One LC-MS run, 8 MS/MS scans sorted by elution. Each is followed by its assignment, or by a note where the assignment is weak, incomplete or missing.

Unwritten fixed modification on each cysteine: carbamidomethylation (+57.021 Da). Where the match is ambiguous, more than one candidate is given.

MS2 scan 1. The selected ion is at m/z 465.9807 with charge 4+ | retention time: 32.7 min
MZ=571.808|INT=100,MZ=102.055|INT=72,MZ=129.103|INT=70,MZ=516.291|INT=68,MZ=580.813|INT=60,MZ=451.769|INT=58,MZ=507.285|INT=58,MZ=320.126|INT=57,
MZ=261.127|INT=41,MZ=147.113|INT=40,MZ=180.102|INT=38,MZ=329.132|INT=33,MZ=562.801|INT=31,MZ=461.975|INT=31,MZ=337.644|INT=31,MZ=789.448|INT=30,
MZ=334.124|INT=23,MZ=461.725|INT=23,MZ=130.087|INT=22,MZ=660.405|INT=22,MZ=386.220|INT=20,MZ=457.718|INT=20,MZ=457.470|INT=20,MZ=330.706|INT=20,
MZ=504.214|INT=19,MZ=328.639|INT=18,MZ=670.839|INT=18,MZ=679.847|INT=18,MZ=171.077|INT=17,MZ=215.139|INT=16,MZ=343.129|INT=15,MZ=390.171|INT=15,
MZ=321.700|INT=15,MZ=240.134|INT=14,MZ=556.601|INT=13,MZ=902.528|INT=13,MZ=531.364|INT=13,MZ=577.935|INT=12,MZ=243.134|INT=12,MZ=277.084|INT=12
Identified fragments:
147.113: y1 +K
531.364: y4 +KQK
660.405: y5 +E
330.706: y5++
789.448: y6 +E
902.528: y7 +L
451.769: y7++
516.291: y8++ +E
580.813: y9++ +E
261.127: b2 +IM(+15.99)
390.171: b3 +E
504.214: b4 +N
129.103: y1-H2O
130.087: y1-NH3
321.700: y5-H2O++
386.220: y6-H2O++
507.285: y8-H2O++
571.808: y9-H2O++
670.839: y11-NH3++
461.725: precursor-NH3++++
215.139: internal EL-CO
243.134: internal EL
277.084: internal M(+15.99)E
102.055: immonium E
461.975: precursor-NH3++++ isotope
Sequence: IM(+15.99)ENQS(-18.01)EELEEKQKK (low, 50%) or IM(+15.99)ENQSE(-18.01)ELEEKQKK (very low, 20%) or IM(+15.99)ENQSEE(-18.01)LEEKQKK (very low, 20%)

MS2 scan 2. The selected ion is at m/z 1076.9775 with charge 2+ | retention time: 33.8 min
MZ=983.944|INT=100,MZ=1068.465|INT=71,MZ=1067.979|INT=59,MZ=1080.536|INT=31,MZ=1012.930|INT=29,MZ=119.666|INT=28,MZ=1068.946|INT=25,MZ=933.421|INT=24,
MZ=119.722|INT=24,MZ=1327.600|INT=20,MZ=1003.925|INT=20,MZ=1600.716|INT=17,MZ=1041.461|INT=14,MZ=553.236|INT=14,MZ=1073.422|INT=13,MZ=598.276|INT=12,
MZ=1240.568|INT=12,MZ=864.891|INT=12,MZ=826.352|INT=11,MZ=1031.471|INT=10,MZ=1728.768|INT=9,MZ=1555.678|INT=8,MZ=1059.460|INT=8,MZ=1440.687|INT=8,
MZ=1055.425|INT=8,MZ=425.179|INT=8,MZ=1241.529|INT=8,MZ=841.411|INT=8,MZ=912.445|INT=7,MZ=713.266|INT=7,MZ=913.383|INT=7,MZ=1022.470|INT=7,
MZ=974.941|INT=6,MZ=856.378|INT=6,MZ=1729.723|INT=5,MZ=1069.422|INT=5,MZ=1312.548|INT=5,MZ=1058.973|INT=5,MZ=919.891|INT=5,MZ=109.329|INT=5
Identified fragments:
598.276: y5
841.411: y7 +SR
912.445: y8 +A
1080.536: y10 +PA
1240.568: y11 +C
1327.600: y12 +S
1440.687: y13 +L
1600.716: y14 +C
1728.768: y15 +Q
864.891: y15++
933.421: y16++ +H
983.944: y17++ +T
1041.461: y18++ +N(+0.98)
425.179: b4
553.236: b5 +Q
713.266: b6 +C
826.352: b7 +L
913.383: b8 +S
1073.422: b9 +C
1312.548: b12 +PAA
1555.678: b14 +SR
1003.925: b18++
856.378: y15-NH3++
974.941: y17-H2O++
1067.979: precursor-H2O++
1068.465: precursor-NH3++
Sequence: AN(+0.98)THQCLSCPAASRPGCHK (high, 99%)
Chemical formula: C85H137N31O29S3; Monoisotopic mass: 2151.9361 Da; Explained intensity: 75%

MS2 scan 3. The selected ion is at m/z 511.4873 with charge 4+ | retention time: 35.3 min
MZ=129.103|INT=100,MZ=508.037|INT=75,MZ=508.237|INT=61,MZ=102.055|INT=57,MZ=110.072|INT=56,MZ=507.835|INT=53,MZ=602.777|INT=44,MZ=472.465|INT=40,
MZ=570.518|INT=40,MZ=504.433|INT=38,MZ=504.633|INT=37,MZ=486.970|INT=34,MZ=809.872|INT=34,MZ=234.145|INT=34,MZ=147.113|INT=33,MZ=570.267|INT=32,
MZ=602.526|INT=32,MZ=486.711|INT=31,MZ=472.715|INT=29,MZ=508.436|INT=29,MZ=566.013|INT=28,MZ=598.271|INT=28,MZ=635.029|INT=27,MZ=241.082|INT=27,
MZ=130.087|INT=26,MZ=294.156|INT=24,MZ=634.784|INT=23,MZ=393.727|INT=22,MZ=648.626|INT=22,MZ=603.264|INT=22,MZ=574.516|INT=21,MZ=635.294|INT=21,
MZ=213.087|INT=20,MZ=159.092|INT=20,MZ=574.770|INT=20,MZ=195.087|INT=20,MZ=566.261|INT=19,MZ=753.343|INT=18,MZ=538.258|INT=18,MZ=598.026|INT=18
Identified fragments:
147.113: y1 +K
234.145: y2 +S
753.343: y6
603.264: y10++
809.872: y14++
472.465: y16++++ +HM
648.626: y17+++ +G
294.156: b3 +VGH
130.087: y1-NH3
129.103: a2
102.055: immonium E
110.072: immonium H
472.715: y16++++ isotope
Sequence: VGHMPSTKEEGHDFQESK (fairly high, 90%)
Chemical formula: C86H131N25O31S; Monoisotopic mass: 2041.9164 Da; Explained intensity: 37%

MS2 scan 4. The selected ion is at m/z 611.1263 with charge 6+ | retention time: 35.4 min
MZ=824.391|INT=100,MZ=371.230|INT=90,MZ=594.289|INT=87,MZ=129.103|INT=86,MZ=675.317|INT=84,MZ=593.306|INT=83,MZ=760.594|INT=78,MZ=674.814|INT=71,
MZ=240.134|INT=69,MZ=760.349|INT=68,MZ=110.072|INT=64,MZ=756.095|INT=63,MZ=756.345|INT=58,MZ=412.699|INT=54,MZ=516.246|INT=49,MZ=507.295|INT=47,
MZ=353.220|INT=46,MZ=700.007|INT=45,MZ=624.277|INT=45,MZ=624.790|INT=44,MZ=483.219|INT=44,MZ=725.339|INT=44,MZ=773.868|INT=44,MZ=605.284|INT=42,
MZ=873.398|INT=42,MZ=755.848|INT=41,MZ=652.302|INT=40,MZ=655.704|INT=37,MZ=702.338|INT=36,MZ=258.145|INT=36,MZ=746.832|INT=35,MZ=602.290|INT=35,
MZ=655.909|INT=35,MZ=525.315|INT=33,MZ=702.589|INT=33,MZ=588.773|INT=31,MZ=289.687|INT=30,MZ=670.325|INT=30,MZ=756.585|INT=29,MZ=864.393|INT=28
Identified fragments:
824.391: y7
412.699: y7++
588.773: y10++ +TNH
674.814: y12++ +TA
725.339: y13++ +T
773.868: y14++ +P
516.246: y14+++
258.145: b2 +EK
371.230: b3 +L
129.103: y1-H2O
240.134: b2-H2O
353.220: b3-H2O
507.295: b5-H2O
110.072: immonium H
675.317: y12++ isotope
Sequence: EKLPGVGGGNN(+0.98)N(+0.98)KEHAHTTTAPTTATNHPADQHEK (very low, 15%) or EKLPGVGGGN(+0.98)N(+0.98)NKEHAHTTTAPTTATNHPADQHEK (very low, 15%) or EKLPGVGGGN(+0.98)NN(+0.98)KEHAHTTTAPTTATNHPADQHEK (very low, 15%)

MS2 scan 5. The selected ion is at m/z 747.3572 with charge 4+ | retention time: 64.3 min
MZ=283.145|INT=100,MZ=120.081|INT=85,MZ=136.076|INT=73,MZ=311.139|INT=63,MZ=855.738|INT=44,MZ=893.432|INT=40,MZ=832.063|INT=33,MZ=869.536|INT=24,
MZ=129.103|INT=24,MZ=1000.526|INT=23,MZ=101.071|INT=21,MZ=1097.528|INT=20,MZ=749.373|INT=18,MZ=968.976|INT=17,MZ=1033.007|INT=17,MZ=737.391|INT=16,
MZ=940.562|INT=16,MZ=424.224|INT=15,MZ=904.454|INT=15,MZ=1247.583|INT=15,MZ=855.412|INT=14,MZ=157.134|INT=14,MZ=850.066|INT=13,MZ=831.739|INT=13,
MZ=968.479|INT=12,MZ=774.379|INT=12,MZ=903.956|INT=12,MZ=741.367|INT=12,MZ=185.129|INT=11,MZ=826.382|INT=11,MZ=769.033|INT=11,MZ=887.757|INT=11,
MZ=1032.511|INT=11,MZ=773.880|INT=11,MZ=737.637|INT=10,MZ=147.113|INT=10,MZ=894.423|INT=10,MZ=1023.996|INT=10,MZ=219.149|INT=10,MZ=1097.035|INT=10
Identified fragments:
147.113: y1 +K
741.367: y7
773.880: y13++
903.956: y15++ +FL
968.479: y16++ +E
1032.511: y17++ +Q
1097.035: y18++ +E
774.379: y19+++ +Q
311.139: b2 +FY
424.224: b3 +L
129.103: y1-H2O
1023.996: y17-NH3++
283.145: a2
101.071: immonium Q
120.081: immonium F
136.076: immonium Y
904.454: y15++ isotope
968.976: y16++ isotope
1033.007: y17++ isotope
1097.528: y18++ isotope
Sequence: FYLAGNQEQEFLKYQQEQ(+0.98)GGHQSQK (very low, 30%) or FYLAGNQEQEFLKYQ(+0.98)QEQGGHQSQK (very low, 25%) or FYLAGNQEQEFLKYQQ(+0.98)EQGGHQSQK (very low, 25%)

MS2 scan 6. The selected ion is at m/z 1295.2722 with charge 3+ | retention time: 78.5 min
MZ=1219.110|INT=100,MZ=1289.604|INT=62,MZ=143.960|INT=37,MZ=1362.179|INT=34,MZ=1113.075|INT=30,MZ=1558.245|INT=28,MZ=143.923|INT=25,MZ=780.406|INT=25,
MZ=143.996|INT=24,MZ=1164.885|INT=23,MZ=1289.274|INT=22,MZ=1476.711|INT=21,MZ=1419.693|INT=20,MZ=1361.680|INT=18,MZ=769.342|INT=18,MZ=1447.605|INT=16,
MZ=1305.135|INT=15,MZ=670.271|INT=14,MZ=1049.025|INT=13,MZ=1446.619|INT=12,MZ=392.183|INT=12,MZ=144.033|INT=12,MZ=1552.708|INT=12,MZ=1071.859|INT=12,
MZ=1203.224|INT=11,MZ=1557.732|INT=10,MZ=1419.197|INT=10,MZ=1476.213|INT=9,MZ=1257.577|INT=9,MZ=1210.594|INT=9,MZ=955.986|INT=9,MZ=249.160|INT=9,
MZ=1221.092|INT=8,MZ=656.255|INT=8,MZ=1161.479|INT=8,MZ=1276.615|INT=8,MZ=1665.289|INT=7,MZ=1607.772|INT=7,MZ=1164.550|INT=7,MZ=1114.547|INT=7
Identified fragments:
780.406: y6
955.986: y17++
1049.025: y19++ +GE
1113.075: y20++ +K
1219.110: y22++ +PD
1276.615: y23++ +D
1305.135: y24++ +G
1361.680: y25++ +L
1419.197: y26++ +D
1476.711: y27++ +N(+0.98)
1558.245: y28++ +Y
1607.772: y29++ +V
1665.289: y30++ +D
1164.885: y31+++ +Y
1203.224: y32+++ +D
1257.577: y33+++ +Y
392.183: b3 +IYD
670.271: b5 +YD
769.342: b6 +V
1447.605: b12
1552.708: b28++
1210.594: y22-NH3++
249.160: a2
1289.274: precursor-H2O+++
1289.604: precursor-NH3+++
1362.179: y25++ isotope
1419.693: y26++ isotope
Sequence: IYDYDVYN(+0.98)DLGDPDKGENHARPVLGGNDTFPYPR (medium, 75%) or IYDYDVYNDLGDPDKGENHARPVLGGNDTFPYPR with an M+1 precursor (very low, 5%)

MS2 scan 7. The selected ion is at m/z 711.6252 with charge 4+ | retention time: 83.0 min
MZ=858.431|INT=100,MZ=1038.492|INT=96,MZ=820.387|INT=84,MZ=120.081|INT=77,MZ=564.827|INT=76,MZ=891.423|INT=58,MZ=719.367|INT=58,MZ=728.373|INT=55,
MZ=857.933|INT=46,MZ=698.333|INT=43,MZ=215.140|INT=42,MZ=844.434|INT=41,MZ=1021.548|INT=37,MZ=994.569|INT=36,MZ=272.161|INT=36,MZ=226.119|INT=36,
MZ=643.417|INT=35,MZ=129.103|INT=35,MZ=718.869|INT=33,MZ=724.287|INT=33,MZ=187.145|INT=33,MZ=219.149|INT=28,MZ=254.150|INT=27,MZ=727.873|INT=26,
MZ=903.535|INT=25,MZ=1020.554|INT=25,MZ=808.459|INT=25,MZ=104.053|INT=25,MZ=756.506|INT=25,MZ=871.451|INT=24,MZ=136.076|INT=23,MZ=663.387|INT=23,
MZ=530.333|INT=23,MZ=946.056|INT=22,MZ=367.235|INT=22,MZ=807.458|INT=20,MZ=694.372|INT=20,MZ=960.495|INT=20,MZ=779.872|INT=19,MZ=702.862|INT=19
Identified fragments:
530.333: y5
643.417: y6 +I
756.506: y7 +I
903.535: y8 +M(+15.99)
564.827: y10++ +PQ
215.140: b2 +TL
1021.548: b9
728.373: b13++
858.431: b15++ +PY
129.103: y1-H2O
891.423: b8-NH3
719.367: b13-H2O++
187.145: a2
226.119: internal PQ
104.053: immonium M
136.076: immonium Y
Sequence: TLN(+0.98)RN(+0.98)GLHLPSYSPYPQM(+15.99)IIVVQGK (medium, 75%) or TLNR(+0.98)N(+0.98)GLHLPSYSPYPQM(+15.99)IIVVQGK (very low, 5%)

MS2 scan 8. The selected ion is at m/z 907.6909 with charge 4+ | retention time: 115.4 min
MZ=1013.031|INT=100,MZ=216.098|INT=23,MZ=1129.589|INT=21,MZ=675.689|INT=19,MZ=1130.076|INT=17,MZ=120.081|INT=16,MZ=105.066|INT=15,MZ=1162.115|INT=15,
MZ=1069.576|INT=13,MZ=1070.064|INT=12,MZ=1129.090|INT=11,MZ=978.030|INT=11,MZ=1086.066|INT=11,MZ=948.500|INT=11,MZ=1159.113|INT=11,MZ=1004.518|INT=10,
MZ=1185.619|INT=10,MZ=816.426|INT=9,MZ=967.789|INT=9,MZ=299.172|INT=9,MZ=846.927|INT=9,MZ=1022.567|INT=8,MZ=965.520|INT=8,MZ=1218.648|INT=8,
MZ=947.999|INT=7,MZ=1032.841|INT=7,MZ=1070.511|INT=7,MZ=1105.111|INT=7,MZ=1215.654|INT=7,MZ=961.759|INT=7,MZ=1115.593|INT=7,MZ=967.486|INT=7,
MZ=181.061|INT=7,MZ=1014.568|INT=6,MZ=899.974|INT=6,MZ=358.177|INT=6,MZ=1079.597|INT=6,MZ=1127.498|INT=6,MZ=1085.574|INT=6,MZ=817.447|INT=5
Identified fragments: nothing assigned
Sequence: no confident match

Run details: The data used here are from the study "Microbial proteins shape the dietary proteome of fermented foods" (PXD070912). Metaproteomic survey of 17 fermented foods, each analysed in triplicate, to measure how much microbial protein contributes to the food proteome. This subset holds three tempeh runs. Sample details: material: tempeh; extract: SDS lysate, S-Trap tryptic peptides. Proteins were proteolysed with trypsin. Instrument = Orbitrap Exploris 480; fragmentation = HCD.